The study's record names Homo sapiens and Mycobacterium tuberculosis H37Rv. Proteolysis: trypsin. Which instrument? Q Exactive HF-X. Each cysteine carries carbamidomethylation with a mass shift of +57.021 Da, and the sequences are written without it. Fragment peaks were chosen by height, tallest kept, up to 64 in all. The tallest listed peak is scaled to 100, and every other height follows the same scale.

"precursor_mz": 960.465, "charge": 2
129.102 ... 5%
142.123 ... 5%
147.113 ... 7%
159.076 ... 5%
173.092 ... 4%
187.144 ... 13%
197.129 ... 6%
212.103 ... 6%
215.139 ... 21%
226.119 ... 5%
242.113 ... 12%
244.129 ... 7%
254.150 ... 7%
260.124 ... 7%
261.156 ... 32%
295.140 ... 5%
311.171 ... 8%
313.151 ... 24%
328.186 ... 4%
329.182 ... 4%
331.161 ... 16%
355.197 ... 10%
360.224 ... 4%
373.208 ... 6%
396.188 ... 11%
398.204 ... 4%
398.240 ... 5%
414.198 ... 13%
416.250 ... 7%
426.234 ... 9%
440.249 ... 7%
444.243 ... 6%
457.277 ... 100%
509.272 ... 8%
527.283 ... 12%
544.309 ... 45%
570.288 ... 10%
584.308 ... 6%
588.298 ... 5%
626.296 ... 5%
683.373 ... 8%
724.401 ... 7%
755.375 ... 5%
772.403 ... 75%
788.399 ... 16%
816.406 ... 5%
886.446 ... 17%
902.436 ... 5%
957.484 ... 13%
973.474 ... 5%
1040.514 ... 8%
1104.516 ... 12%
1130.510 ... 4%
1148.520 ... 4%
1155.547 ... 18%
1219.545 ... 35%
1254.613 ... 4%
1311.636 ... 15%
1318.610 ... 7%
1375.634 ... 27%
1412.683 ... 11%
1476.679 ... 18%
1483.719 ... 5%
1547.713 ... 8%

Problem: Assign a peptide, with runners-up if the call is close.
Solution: {"ITGTATGVDM(ox)ANPMSPVNK": "confident"}

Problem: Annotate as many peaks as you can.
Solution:
ion	m/z
y1	147.113
y2	261.156
y3	360.224
y4	457.277
y5	544.309
y7	772.403
y8	886.446
y9	957.484
y10	1104.516
y11	1219.545
y12	1318.610
y13	1375.634
y14	1476.679
y15	1547.713
b2	215.139
b4	373.208
b5	444.243
b9	816.406
b12	1148.520
y1-H2O	129.102
y2-NH3	244.129
y4-NH3	440.249
y7-NH3	755.375
y10-CH4SO	1040.514
y11-CH4SO	1155.547
y12-CH4SO	1254.613
y13-CH4SO	1311.636
y14-CH4SO	1412.683
y15-CH4SO	1483.719
b2-H2O	197.129
b3-H2O	254.150
b4-H2O	355.197
b5-H2O	426.234
b6-H2O	527.283
b7-H2O	584.308
b8-H2O	683.373
b12-H2O	1130.510
a2	187.144
a5	416.250
internal TG	159.076
internal TA	173.092
internal NP	212.103
internal TGT-H2O	242.113
internal TGT	260.124
internal PVN	311.171
internal ATGV	329.182
internal TGTA	331.161
internal SPVN	398.204
internal PMSPVN	626.296

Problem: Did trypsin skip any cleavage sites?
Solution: The peptide contains none.